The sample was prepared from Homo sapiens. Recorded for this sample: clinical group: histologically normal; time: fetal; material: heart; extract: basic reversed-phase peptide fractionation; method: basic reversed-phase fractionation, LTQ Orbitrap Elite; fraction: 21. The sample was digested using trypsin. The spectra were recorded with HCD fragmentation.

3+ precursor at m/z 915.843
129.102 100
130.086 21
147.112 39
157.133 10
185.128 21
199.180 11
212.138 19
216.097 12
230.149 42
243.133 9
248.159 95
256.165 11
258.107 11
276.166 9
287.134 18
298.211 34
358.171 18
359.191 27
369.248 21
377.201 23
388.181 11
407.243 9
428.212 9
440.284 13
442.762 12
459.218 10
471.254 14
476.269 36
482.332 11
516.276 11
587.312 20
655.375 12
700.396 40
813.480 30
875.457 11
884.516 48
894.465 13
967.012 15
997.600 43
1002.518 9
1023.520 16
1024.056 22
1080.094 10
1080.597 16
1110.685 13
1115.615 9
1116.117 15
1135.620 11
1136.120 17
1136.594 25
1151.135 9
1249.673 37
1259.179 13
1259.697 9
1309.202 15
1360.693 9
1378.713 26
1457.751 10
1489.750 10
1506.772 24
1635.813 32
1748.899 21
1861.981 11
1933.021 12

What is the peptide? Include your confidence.
KTSQAALLALLEQELIERFDVETK
Probability: 99%

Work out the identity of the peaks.
y1 147.112
y2 248.159
y3 377.201
y4 476.269
y7 894.465
y9 1136.594
y10 1249.673
y11 1378.713
y12 1506.772
y13 1635.813
y14 1748.899
y15 1861.981
y16 1933.021
y16^2 967.012
y18^2 1080.094
y19^2 1115.615
y20^2 1151.135
y23^2 1309.202
b2 230.149
b5 516.276
b6 587.312
b7 700.396
b8 813.480
b8^2 407.243
b9 884.516
b9^2 442.762
b10 997.600
b11 1110.685
b20^2 1135.620
y1-18 129.102
y1-17 130.086
y3-18 359.191
y11-18 1360.693
y12-17 1489.750
b2-18 212.138
b4-17 428.212
int(AL-28) 157.133
int(AL) 185.128
int(SQ) 216.097
int(LE) 243.133
int(AAL) 256.165
int(EQ) 258.107
int(SQA) 287.134
int(ALL) 298.211
int(SQAA) 358.171
int(AALL) 369.248
int(TSQA) 388.181
y18^2 13C 1080.597
y19^2 13C 1116.117
b20^2 13C 1136.120

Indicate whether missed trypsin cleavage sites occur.
Missed cleavages: 2; C-terminal to K1 and R18.

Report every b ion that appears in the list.
b2, b5, b6, b7, b8, b9, b10, b11 and b20.

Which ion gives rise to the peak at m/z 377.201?
m/z 377.201 is y3: the last 3 residues (ETK), charge 1+.

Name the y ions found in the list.
y1, y2, y3, y4, y7, y9, y10, y11, y12, y13, y14, y15, y16, y18, y19, y20 and y23.